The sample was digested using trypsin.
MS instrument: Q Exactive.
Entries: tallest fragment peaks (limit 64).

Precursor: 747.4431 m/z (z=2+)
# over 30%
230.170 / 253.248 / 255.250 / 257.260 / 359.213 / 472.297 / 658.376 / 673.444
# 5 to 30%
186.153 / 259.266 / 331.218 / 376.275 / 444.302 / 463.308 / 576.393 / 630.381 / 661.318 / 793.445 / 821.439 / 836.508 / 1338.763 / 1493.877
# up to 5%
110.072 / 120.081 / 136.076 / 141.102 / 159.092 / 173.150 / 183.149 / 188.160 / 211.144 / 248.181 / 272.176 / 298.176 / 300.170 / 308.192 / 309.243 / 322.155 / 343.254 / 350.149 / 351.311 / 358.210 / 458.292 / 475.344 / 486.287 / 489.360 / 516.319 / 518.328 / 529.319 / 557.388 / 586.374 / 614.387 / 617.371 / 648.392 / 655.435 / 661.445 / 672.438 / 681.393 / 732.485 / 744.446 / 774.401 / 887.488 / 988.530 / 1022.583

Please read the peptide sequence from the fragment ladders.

A precursor at m/z 747.4431 with charge 2+ means a neutral mass of 1492.872 Da.

From a start of water plus a proton (19.018), the y ions read from the C-terminal end:
y1 376.275: +357.257 = K(+229.16)
y2 463.308: +87.033 = S
y3 576.393: +113.085 = L/I
y4 673.444: +97.051 = P
y5 836.508: +163.064 = Y
y6 1022.583: +186.075 = W
Subtract the last y ion from the whole peptide (MH+): 471.30 = perhaps E + L/I, after taking off the terminal +229.16 (order unknown)

The b ions, taken from the N-terminus, build up from a proton (1.007):
b1 359.213: +358.206 = E with the terminal +229.16
b2 472.297: +113.084 = L/I
b3 658.376: +186.079 = W
b4 821.439: +163.063 = Y

The peptide (tmt)-ELWYPLSK(tmt) is the match, with a theoretical mass of 1492.870 Da. The steps do not tell L from I, so the letters chosen there are not shown by the ladders.

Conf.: 0.99
Annotated peaks: Imm-Y at 136.08 | Imm-W at 159.09 | int(PL-CO) at 183.15 | int(PL) at 211.14 | whole tag at 230.17 | int(LW-CO) at 272.18 | int(PLS) at 298.18 | int(LW) at 300.17 | int(WY-CO) at 322.16 | a1 at 331.22 | int(WY) at 350.15 | b1 at 359.21 | y1 at 376.28 | a2 at 444.30 | y2 at 463.31 | b2 at 472.30 | y3 at 576.39 | a3 at 630.38 | y4-H2O at 655.44 | b3 at 658.38 | y4 at 673.44 | a4 at 793.45 | b4 at 821.44 | y5 at 836.51 | y6 at 1022.58 | p at 1493.88
Likely also present: (tmt)-NMGEILTSGGASYASVVK(tmt)/3 at m/z 748.08, with y2 at 475.34 | b4 at 661.32 | y4 at 661.45 | y5 at 732.49 | b5 at 774.40 | b6 at 887.49 | b7 at 988.53